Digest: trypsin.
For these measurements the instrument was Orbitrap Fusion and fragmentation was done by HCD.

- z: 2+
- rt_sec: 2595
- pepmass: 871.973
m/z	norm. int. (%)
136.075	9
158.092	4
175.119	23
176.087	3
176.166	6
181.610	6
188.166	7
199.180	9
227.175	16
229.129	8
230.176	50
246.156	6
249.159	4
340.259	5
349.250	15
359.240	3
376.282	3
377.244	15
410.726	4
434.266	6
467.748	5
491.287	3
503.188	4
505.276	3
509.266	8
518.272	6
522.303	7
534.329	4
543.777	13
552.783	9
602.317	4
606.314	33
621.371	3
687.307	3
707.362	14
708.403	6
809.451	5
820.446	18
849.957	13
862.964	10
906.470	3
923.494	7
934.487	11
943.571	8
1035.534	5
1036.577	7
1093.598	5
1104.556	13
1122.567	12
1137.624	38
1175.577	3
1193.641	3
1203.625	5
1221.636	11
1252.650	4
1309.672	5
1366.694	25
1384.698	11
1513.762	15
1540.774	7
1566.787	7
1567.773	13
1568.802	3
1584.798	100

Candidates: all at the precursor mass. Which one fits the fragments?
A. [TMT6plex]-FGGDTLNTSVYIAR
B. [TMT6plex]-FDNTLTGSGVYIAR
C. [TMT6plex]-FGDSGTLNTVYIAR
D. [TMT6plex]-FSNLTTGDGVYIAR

Select A ([TMT6plex]-FGGDTLNTSVYIAR). b and y ions that find a matching peak: 24 for A, 17 for B, 13 for C and 11 for D.

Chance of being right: 0.99
Explained peaks: 136.075 (imm. Y), 158.092 (y1-NH3+), 175.119 (y1+), 229.129 (y2-NH3+), 246.156 (y2+), 359.240 (y3+), 434.266 (b2+), 491.287 (b3+), 505.276 (y4-NH3+), 522.303 (y4+), 606.314 (b4+), 621.371 (y5+), 707.362 (b5+), 708.403 (y6+), 809.451 (y7+), 820.446 (b6+), 862.964 (parent-H2O++), 906.470 (y8-NH3+), 923.494 (y8+), 934.487 (b7+), 1035.534 (b8+), 1036.577 (y9+), 1104.556 (b9-H2O+), 1122.567 (b9+), 1137.624 (y10+), 1193.641 (a10+), 1203.625 (b10-H2O+), 1221.636 (b10+), 1252.650 (y11+), 1309.672 (y12+), 1366.694 (y13+), 1384.698 (b11+), 1568.802 (b13+)